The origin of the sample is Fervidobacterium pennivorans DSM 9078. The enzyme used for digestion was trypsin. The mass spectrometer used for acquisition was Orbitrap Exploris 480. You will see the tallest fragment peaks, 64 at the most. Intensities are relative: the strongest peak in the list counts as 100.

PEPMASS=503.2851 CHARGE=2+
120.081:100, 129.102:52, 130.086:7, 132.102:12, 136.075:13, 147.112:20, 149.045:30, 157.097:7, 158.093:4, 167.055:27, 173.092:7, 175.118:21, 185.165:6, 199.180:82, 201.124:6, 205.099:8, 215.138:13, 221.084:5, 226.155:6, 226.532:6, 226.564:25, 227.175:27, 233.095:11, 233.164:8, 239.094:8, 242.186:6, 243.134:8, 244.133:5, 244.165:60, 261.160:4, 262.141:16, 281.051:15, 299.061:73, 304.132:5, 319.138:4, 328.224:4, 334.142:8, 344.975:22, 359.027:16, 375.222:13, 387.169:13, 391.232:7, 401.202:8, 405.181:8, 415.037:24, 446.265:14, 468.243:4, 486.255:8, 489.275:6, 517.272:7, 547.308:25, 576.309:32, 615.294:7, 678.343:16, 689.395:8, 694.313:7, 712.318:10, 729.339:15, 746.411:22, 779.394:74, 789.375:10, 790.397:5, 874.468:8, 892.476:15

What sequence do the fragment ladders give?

A precursor at m/z 503.2851 with charge 2+ means a neutral mass of 1004.556 Da.

y series, read from the C-terminus, starting from water plus a proton (19.018):
y1 147.112: +128.094 = K
y2 262.141: +115.029 = D
y3 375.222: +113.081 = L/I
y4 446.265: +71.043 = A
y5 547.308: +101.043 = T
y6 678.343: +131.035 = M
y7 779.394: +101.051 = T
y8 892.476: +113.082 = L/I
From: last y ion; to: whole peptide (MH+); difference: 113.09 = L/I

b series, N-terminal residue first, counted from a proton (1.007):
b2 227.175: +226.168 = possibly L/I + L/I
b3 328.224: +101.049 = T

Sequence matched: LLTMTALDK (theoretical mass 1004.558 Da). These steps cannot tell L from I.

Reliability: secure
Explained peaks: 129.102 (y1-H2O) | 130.086 (y1-NH3) | 147.112 (y1) | 199.180 (a2) | 227.175 (b2) | 244.133 (y2-H2O) | 262.141 (y2) | 304.132 (MTA internal) | 328.224 (b3) | 334.142 (TMT internal) | 375.222 (y3) | 401.202 (TALD internal) | 405.181 (TMTA internal) | 446.265 (y4) | 547.308 (y5) | 678.343 (y6) | 779.394 (y7) | 874.468 (y8-H2O) | 892.476 (y8)